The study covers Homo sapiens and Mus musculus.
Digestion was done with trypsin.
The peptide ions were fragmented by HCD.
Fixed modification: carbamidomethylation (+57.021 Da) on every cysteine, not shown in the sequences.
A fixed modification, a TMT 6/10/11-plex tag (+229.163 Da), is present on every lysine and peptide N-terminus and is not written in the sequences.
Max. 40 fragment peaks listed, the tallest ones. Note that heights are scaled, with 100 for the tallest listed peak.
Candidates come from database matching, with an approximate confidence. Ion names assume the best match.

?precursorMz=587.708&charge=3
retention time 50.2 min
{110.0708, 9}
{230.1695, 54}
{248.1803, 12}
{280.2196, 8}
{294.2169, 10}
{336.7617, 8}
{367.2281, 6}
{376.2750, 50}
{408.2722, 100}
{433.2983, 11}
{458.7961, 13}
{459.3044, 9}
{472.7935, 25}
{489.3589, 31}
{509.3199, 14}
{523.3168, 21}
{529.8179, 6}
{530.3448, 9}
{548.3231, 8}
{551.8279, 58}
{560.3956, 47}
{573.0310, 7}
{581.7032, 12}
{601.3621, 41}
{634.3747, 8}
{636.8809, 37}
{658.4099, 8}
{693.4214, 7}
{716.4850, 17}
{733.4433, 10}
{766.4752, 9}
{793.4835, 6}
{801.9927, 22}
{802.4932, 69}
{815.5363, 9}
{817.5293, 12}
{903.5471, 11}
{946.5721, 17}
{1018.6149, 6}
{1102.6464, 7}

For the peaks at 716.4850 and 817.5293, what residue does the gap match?
The gap amounts to 101.0443; the matching residue is threonine (T) at residue mass 101.0477.

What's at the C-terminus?
K, lysine.

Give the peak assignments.
- y1 +K, 376.28
- y2 +L, 489.36
- y3 +A, 560.40
- y5 +GV, 716.49
- y6 +T, 817.53
- y7 +E, 946.57
- b1 2+ +K, 294.22
- b3 +LD, 815.54
- b3 2+, 408.27
- b4 2+ +E, 472.79
- b5 2+ +T, 523.32
- b6 +G, 1102.65
- b6 2+, 551.83
- b7 2+ +V, 601.36
- b8 2+ +A, 636.88
- b9 2+ +L, 693.42
- parent-H2O 3+, 581.70
- cleaved tag, 230.17

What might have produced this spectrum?
1. KLDETGVALK (confidence 99%)

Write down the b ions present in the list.
b1, b3, b4, b5, b6, b7, b8 and b9.